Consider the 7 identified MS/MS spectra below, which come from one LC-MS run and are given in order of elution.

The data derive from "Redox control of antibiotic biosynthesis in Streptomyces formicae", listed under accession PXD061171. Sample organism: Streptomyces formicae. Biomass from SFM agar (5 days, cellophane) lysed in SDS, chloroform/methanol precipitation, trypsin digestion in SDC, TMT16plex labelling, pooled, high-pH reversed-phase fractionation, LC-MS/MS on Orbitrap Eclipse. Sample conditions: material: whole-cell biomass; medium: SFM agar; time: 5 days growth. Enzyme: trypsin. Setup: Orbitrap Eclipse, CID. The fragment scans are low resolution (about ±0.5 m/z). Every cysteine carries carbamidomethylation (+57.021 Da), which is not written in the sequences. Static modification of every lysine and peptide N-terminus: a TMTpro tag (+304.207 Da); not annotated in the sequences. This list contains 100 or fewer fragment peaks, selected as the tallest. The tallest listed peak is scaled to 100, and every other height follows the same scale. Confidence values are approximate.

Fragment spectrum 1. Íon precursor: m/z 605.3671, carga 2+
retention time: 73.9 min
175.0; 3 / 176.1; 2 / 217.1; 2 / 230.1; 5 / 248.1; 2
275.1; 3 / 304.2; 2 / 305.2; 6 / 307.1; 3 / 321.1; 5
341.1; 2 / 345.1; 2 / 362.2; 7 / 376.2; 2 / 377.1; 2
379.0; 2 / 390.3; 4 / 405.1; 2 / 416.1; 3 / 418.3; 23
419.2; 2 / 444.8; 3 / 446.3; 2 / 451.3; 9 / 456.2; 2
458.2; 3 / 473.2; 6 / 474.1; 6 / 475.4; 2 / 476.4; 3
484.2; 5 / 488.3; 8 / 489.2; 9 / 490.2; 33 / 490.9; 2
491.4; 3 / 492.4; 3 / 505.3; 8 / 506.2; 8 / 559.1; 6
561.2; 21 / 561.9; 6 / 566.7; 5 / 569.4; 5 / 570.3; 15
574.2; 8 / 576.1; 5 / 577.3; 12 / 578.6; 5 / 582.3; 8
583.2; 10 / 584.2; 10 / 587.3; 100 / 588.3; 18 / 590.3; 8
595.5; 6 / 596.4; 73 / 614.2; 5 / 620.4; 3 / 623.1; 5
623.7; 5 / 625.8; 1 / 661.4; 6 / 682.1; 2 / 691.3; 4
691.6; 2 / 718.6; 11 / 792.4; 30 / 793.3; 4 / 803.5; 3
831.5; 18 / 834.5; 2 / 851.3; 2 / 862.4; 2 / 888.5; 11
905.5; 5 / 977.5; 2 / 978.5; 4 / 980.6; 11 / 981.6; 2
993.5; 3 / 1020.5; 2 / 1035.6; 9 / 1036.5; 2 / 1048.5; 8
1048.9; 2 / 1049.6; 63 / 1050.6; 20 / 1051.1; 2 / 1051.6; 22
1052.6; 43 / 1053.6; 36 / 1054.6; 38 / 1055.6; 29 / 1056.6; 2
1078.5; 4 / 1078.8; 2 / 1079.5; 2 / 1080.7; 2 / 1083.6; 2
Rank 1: LTAAGIGFR - 0.99
Matched intensity: 24%
Fragment matches:
y1 175.0
y5²⁺ 275.1
y2-NH3 305.2
y3-NH3 362.2
a1 390.3
b1 418.3
b1 M+1 419.2
b3 590.3
precursor-H2O²⁺ 596.4
y6 620.4
b4 661.4
b5 718.6
y8 792.4
y8 M+1 793.3
a6 803.5
b6 831.5
b7 888.5
b8 1035.6
b8 M+1 1036.5

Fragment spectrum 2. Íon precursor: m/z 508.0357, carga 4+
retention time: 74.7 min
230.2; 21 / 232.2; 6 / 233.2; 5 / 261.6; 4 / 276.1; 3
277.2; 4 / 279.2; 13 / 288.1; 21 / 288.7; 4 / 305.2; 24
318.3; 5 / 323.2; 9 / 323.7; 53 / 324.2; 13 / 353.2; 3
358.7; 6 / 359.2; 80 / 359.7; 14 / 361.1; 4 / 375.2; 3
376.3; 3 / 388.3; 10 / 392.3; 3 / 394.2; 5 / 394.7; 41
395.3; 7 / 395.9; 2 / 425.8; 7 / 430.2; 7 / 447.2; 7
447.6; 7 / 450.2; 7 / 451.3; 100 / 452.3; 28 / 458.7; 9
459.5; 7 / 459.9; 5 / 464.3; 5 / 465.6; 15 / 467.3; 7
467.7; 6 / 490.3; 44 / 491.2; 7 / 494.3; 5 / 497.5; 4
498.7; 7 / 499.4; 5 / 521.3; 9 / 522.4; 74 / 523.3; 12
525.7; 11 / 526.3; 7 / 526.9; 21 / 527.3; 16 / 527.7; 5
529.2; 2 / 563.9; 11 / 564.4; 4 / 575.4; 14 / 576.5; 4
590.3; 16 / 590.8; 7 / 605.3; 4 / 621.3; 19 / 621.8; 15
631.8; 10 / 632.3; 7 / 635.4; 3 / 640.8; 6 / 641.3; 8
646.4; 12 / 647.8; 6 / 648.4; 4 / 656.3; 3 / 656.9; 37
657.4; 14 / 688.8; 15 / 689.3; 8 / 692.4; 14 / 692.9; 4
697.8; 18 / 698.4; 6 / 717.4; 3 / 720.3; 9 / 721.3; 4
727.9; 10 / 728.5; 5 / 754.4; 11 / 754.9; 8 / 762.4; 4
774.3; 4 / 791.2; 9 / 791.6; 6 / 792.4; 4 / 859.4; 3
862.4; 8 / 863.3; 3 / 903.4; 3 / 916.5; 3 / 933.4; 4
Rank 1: AAQAAADFETNLAK - 0.99
Matched intensity: 47%
Fragment matches:
b5²⁺ 359.2
b1 376.3
b6²⁺ 394.7
b2 447.2
y1 451.3
y6²⁺ 490.3
y2 522.4
y2 M+1 523.3
b8²⁺ 525.7
y7²⁺ 563.9
b3 575.4
b3 M+1 576.5
b9²⁺ 590.3
y8²⁺ 621.3
b10-H2O²⁺ 631.8
y3 635.4
b4 646.4
y9²⁺ 656.9
y10²⁺ 692.4
b11²⁺ 697.8
b5 717.4
y11²⁺ 727.9
b12²⁺ 754.4
b7 903.4

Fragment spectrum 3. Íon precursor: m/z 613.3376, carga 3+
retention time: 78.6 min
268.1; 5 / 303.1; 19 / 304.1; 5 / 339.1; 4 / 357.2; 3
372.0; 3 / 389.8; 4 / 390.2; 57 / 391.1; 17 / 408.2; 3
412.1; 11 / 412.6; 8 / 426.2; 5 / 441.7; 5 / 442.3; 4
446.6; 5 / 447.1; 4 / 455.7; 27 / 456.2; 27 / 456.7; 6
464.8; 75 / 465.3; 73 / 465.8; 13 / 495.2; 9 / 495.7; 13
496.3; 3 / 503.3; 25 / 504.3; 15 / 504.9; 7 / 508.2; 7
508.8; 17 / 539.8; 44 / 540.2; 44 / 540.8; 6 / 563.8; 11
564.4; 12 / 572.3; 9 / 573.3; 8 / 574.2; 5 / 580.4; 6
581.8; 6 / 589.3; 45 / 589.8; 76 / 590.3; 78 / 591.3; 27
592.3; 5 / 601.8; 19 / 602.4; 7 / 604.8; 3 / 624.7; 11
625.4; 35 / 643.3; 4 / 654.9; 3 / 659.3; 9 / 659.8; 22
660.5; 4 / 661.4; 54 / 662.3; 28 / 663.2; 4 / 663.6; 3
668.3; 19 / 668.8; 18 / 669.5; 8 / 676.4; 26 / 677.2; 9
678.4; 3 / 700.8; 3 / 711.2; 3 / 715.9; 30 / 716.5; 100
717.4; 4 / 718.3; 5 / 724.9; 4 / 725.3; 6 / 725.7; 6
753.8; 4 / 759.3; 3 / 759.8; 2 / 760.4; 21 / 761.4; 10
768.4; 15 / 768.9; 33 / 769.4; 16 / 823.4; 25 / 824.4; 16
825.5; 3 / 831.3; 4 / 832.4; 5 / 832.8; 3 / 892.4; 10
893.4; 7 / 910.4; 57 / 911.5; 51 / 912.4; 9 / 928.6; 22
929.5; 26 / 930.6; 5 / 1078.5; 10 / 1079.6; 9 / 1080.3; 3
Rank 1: ELEFSPAVASLSQR - 0.99
Matched intensity: 51%
Fragment matches:
y2 303.1
y3 390.2
y3 M+1 391.1
y9-H2O²⁺ or b5²⁺ 455.7
y9²⁺ 464.8
y4 503.3
y10²⁺ 508.8
b7²⁺ 540.2
y11²⁺ 581.8
b8²⁺ 589.8
y5 590.3
y5 M+1 591.3
b9²⁺ 624.7
y6-H2O 643.3
y6 661.4
y6 M+1 662.3
b10²⁺ 668.3
b3 676.4
b3 M+1 677.2
b11-H2O²⁺ 715.9
b11²⁺ 724.9
y7 760.4
y7 M+1 761.4
b12²⁺ 768.4
b4 823.4
b4 M+1 824.4
b5-H2O 892.4
b5-H2O M+1 893.4
b5 910.4
y9 928.6
b7 1078.5

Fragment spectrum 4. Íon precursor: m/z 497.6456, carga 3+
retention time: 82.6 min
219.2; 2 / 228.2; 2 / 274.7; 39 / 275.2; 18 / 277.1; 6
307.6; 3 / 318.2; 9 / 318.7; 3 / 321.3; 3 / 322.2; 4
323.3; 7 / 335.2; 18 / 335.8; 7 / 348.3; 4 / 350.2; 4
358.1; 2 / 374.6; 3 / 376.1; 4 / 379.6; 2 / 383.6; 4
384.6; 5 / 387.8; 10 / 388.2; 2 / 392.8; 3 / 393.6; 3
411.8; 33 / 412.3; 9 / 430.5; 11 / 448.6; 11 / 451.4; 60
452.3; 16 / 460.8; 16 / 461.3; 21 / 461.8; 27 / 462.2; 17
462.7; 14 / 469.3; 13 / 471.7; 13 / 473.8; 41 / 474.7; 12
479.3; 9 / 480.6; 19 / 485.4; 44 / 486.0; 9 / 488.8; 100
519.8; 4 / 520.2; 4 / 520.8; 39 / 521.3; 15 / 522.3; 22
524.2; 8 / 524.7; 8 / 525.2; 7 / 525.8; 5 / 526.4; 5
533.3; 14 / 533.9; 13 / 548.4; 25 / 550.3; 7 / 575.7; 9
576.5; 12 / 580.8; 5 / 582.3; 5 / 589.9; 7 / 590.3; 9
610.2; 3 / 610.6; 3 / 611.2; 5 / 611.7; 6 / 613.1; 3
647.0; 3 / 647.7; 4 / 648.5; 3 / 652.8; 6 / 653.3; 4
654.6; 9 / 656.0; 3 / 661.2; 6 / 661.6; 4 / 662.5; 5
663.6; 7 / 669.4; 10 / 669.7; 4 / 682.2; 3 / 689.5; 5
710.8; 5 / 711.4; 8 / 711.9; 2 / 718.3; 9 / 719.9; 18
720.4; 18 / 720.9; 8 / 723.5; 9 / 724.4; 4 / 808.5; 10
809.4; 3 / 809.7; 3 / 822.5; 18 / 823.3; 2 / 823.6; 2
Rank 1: VYGVVFAK - 0.90
Matched intensity: 25%
Fragment matches:
y3²⁺ 335.2
b5²⁺ 411.8
y1 451.4
y1 M+1 452.3
b6²⁺ 485.4
b7²⁺ 520.8
y2 522.3
y3 669.4
b4 723.5
b4 M+1 724.4
b5 822.5
b5 M+1 823.3

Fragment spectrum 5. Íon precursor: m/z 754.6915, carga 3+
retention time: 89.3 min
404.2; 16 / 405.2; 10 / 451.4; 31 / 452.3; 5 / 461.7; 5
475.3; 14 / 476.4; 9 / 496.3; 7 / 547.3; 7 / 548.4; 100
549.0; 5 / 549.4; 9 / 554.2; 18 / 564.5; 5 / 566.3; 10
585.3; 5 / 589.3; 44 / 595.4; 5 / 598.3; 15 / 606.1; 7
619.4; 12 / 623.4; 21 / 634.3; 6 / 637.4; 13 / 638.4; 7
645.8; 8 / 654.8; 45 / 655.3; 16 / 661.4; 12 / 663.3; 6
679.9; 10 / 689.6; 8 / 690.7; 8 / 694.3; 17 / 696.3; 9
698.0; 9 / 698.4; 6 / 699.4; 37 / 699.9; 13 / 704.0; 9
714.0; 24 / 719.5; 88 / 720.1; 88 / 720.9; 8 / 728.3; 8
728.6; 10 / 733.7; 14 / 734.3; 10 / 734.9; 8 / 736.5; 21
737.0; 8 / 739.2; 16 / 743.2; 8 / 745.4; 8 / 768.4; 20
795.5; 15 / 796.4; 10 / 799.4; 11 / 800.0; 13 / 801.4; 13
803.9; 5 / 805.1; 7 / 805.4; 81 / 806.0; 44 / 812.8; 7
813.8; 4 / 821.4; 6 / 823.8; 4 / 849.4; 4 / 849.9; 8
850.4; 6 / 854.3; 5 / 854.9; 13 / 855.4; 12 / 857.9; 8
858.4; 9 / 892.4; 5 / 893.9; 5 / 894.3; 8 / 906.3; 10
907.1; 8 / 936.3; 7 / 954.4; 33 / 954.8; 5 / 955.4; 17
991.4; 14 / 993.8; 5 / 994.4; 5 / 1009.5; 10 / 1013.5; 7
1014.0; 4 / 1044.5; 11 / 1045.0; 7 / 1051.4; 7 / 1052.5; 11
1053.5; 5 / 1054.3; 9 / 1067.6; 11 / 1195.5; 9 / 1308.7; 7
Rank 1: GADGTDTSWLWDVDYTR - 0.90
Matched intensity: 30%
Fragment matches:
b3 548.4
y4 554.2
b9-H2O²⁺ 589.3
b9²⁺ 598.3
b10²⁺ 654.8
y6 768.4
b12²⁺ 805.4
b6 821.4
b13²⁺ 854.9
y14²⁺ 858.4
y7 954.4
b8 1009.5
b16²⁺ 1044.5
y8 1067.6
b9 1195.5
b10 1308.7

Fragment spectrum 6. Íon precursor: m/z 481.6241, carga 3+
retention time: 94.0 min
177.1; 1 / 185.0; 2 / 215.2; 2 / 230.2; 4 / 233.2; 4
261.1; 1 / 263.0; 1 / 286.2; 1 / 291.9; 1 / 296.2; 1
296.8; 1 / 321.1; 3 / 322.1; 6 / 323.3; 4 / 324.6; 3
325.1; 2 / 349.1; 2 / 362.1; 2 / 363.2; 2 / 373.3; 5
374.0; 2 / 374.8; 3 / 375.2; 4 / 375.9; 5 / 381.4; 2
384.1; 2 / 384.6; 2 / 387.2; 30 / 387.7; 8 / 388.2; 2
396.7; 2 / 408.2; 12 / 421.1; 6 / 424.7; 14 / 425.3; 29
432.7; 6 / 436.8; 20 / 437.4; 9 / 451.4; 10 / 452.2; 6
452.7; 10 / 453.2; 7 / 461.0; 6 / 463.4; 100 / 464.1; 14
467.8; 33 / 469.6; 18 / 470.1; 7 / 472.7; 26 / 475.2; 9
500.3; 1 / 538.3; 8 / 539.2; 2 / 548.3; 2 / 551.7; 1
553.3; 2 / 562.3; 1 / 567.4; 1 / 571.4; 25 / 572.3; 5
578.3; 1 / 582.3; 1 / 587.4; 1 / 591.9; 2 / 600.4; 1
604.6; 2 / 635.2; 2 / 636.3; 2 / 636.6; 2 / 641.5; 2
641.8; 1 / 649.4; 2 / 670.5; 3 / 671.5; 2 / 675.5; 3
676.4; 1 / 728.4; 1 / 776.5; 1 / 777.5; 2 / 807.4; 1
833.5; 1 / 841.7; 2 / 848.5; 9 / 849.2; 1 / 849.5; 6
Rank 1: LFAHVPWLR - 0.90
Matched intensity: 15%
Fragment matches:
b4²⁺ 387.2
b5²⁺ 436.8
y4 571.4
y4 M+1 572.3
b3 636.3
y5 670.5

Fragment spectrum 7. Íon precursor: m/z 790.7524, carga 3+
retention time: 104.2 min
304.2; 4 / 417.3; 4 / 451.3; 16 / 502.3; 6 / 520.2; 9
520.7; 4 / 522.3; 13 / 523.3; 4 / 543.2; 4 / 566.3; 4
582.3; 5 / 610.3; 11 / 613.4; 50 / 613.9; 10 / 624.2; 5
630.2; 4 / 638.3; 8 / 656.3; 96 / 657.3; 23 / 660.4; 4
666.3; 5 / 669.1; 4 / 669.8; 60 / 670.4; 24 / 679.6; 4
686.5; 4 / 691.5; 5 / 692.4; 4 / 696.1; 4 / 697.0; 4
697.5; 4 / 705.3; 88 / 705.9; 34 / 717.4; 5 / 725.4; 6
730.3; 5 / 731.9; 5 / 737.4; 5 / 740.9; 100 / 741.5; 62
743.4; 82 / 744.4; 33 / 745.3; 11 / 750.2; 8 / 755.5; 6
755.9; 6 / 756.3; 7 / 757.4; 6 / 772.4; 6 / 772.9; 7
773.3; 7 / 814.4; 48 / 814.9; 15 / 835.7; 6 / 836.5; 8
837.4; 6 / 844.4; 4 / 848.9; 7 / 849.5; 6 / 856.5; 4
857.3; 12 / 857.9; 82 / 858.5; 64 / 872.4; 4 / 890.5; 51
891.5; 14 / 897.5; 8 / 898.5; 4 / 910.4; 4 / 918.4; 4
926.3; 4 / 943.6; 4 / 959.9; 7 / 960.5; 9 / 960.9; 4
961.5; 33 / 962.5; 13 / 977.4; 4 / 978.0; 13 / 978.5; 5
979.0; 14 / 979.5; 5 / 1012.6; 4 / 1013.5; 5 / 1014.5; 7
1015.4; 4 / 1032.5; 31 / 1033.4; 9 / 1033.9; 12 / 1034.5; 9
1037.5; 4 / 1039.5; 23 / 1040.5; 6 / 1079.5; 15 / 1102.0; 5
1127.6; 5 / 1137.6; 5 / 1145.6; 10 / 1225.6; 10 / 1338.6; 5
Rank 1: SFASDGGLWIAAFSPAAIER - 0.99
Matched intensity: 63%
Fragment matches:
y2 304.2
y3 417.3
b8²⁺ 520.2
b2-NH3 522.3
b2-NH3 M+1 523.3
a3 582.3
b3 610.3
b9²⁺ 613.4
y6-H2O 638.3
y6 656.3
y6 M+1 657.3
b10²⁺ 669.8
b4 697.5
b11²⁺ 705.3
y7-H2O 725.4
b12²⁺ 740.9
y7 743.4
y7 M+1 744.4
b13²⁺ 814.4
b14²⁺ 857.9
y8 890.5
y8 M+1 891.5
y9 961.5
y9 M+1 962.5
b17²⁺ 978.0
y10 1032.5
y10 M+1 1033.4
b18²⁺ 1033.9
b8 1039.5
b8 M+1 1040.5
y11-H2O 1127.6
y11 1145.6
b9 1225.6
b10 1338.6